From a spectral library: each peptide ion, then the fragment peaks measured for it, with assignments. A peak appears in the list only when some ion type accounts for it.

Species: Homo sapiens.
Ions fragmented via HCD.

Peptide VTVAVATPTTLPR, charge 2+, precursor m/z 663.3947
- 143.118 | 5 "internal VA-CO"
- 171.113 | 10 "internal VA"
- 173.129 | 11 "a2"
- 183.113 | 17 "b2-H2O"
- 201.124 | 20 "b2"
- 254.151 | 6 "internal TVA-H2O"
- 255.146 | 4 "y2-NH3"
- 270.182 | 7 "internal VAV"
- 272.161 | 16 "internal TVA"
- 282.182 | 37 "b3-H2O"
- 300.192 | 13 "b3"
- 343.199 | 4 "internal AVAT"
- 343.235 | 9 "a4"
- 353.219 | 16 "b4-H2O"
- 371.230 | 36 "b4"
- 452.287 | 8 "b5-H2O"
- 469.277 | 3 "y4-NH3"
- 470.302 | 4 "b5"
- 523.328 | 4 "b6-H2O"
- 684.405 | 61 "y6"
- 785.453 | 52 "y7"
- 838.478 | 9 "y8-H2O"
- 856.490 | 100 "y8"
- 937.551 | 5 "y9-H2O"
- 955.559 | 48 "y9"
- 1008.587 | 5 "y10-H2O"
- 1026.598 | 41 "y10"
- 1125.666 | 13 "y11"
Chance of being right: 0.99

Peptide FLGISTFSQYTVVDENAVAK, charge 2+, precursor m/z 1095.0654
- 101.071 | 19 "Imm-Q"
- 120.081 | 56 "Imm-F"
- 218.150 | 25 "y2"
- 233.165 | 52 "a2"
- 242.150 | 57 "internal AVA"
- 261.159 | 53 "b2"
- 318.182 | 100 "b3"
- 443.211 | 34 "internal VVDE"
- 502.297 | 18 "y5"
- 631.342 | 22 "y6"
- 746.369 | 37 "y7"
- 845.435 | 36 "y8"
- 944.513 | 22 "y9"
- 1045.550 | 37 "y10"
- 1208.621 | 39 "y11"
- 1423.711 | 36 "y13"
- 1758.863 | 24 "y16"
Chance of being right: 0.99

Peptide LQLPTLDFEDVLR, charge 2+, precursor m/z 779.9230
- 120.080 | 23 "Imm-F"
- 171.112 | 6 "internal PT-CO"
- 175.118 | 11 "y1"
- 181.097 | 7 "internal PT-H2O"
- 187.143 | 5 "internal TL-CO"
- 197.127 | 5 "internal TL-H2O"
- 199.107 | 7 "internal PT"
- 214.154 | 5 "a2"
- 215.138 | 4 "internal TL"
- 225.122 | 31 "b2-NH3"
- 242.149 | 100 "b2"
- 288.202 | 4 "y2"
- 355.233 | 12 "b3"
- 387.270 | 14 "y3"
- 427.218 | 8 "internal PTLD"
- 502.294 | 10 "y4"
- 602.814 | 10 "y10 2+"
- 631.340 | 6 "y5"
- 893.430 | 23 "y7"
- 1006.516 | 17 "y8"
- 1107.562 | 15 "y9"
- 1204.616 | 67 "y10"
- 1317.693 | 14 "y11"
Chance of being right: 0.99

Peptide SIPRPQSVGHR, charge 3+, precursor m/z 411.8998
- 110.072 | 2 "Imm-H"
- 173.129 | 52 "a2"
- 175.120 | 8 "y1"
- 185.104 | 2 "y3 2+"
- 201.124 | 6 "b2"
- 254.162 | 8 "internal PR"
- 345.194 | 4 "y9 3+"
- 369.200 | 4 "y3"
- 390.710 | 2 "y7 2+"
- 468.269 | 1 "y4"
- 508.287 | 2 "y9-H2O 2+"
- 508.777 | 7 "y9-NH3 2+"
- 517.288 | 100 "y9 2+"
- 555.301 | 2 "y5"
- 566.309 | 2 "internal PRPQS"
- 780.413 | 11 "y7"
Chance of being right: 0.99